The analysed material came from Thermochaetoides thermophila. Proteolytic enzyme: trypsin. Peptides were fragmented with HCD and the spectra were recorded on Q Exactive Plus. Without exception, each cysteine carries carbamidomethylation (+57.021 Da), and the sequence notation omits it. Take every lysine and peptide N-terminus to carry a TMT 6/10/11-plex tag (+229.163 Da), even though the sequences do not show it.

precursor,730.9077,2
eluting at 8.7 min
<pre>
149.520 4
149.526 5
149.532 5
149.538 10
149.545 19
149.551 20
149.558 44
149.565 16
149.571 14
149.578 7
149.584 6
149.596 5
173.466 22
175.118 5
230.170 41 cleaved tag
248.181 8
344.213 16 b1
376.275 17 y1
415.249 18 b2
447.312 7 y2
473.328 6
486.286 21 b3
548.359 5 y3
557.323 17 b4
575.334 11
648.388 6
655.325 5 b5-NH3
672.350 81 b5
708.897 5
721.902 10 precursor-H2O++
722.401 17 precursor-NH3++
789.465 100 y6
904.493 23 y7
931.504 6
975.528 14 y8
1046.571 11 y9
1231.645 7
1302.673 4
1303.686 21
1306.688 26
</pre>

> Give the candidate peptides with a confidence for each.
NAAAN[Deamidated]GPSTAK [secure]

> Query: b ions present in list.
b1, b2, b3, b4 and b5.